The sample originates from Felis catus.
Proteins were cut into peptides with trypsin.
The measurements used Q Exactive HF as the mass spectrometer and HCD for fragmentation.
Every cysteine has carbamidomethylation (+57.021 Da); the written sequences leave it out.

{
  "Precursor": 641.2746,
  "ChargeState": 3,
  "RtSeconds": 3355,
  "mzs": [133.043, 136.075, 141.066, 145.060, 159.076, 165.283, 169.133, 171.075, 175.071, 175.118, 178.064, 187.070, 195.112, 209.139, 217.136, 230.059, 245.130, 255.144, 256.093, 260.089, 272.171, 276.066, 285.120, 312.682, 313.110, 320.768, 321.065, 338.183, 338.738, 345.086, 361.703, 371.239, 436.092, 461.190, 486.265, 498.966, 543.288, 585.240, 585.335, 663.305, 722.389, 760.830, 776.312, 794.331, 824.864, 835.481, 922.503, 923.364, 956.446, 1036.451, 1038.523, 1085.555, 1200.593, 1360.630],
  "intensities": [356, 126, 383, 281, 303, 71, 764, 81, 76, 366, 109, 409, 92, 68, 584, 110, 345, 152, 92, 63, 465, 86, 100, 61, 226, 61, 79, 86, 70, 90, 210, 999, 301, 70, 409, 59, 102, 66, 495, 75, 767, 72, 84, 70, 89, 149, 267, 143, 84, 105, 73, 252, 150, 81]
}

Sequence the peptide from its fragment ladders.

The neutral mass of the precursor (m/z 641.2746, 3+) is 1920.802 Da.

y series, reading in from the C-terminus, initial value water plus a proton (19.018):
y1 175.118: +156.100 = R
y2 272.171: +97.053 = P
y3 371.239: +99.068 = V
y4 486.265: +115.026 = D
y5 585.335: +99.070 = V
y6 722.389: +137.054 = H
y7 835.481: +113.092 = L/I
y8 922.503: +87.022 = S
y9 1085.555: +163.052 = Y
y10 1200.593: +115.038 = D
y11 1360.630: +160.037 = C(+57.02)
What is left from the last y ion to MH+: 561.18 = an open gap

Partial sequence: (561.18 Da)CDYSLHVDVPR. L stands for leucine or isoleucine, which have the same mass.

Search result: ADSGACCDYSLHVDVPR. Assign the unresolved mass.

The gap of 561.18 is ADSGAC(cam), calculated 561.185.
Calculated mass 1920.809 Da; observed 1920.802 Da.

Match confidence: 99%
Labelled peaks: 175.12 y1, 272.17 y2, 371.24 y3, 486.27 y4, 585.34 y5, 722.39 y6, 361.70 y6 2+, 835.48 y7, 922.50 y8, 1085.56 y9, 543.29 y9 2+, 1200.59 y10, 1360.63 y11, 760.83 y12 2+, 824.86 y14 2+, 187.07 b2, 255.14 y2-NH3, 256.09 b3-H2O, 313.11 b4-H2O, 159.08 a2, 145.06 SG internal, 260.09 DSG internal, 276.07 CD internal, 321.07 CC internal, 338.18 SLH internal, 436.09 CCD internal, 133.04 Imm-C(cam), 136.08 Imm-Y